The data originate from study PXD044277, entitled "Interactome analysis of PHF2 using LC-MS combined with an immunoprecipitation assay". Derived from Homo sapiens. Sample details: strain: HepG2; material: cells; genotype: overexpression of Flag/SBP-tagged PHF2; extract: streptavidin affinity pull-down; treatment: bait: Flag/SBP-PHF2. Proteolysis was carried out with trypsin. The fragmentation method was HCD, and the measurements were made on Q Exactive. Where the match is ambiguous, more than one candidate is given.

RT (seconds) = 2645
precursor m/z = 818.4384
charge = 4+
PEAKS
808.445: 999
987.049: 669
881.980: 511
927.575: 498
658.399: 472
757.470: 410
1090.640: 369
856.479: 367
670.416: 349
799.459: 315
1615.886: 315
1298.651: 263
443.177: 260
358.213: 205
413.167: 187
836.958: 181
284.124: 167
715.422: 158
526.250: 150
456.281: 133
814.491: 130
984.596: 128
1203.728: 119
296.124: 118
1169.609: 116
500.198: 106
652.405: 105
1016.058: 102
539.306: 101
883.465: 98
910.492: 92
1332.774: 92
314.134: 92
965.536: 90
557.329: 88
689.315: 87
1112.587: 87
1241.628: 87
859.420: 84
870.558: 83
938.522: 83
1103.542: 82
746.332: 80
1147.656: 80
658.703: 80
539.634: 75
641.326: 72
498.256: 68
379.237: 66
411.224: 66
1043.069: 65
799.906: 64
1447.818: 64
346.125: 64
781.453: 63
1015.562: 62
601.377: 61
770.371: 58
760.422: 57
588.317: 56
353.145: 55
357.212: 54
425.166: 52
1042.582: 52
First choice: KLDVTIEPSEE[Carbamidomethyl]PLFPADELYGIVGANLKR 35%; KLDVTIEPSE[Carbamidomethyl]EPLFPADELYGIVGANLKR 35%
The site of the modification is ambiguous.
Precursor neutral mass: 3269.724 Da
Ions assigned for the first candidate:
int. E[Carbamidomethyl]P	284.124
int. EPS-H2O	296.124
int. EPS	314.134
b3	357.212
int. PLF	358.213
y7^2+	379.237
int. EE[Carbamidomethyl]P	413.167
int. EPSE	443.177
b4	456.281
int. PSEE[Carbamidomethyl]	500.198
int. EE[Carbamidomethyl]PL	526.250
y15^3+	539.306
b5	557.329
y16^3+	588.317
y5	601.377
b11-NH3^2+	641.326
b6-H2O	652.405
y6	658.399
b6	670.416
int. PADELY	689.315
y7	757.470
b7-H2O	781.453
b7	799.459
y15^2+	808.445
y8	870.558
y16^2+	881.980
y9	927.575
y17^2+	938.522
b9-H2O	965.536
y18^2+	987.049
y10	1090.640
b10	1112.587
y11	1203.728
b11	1298.651
y12	1332.774
y15	1615.886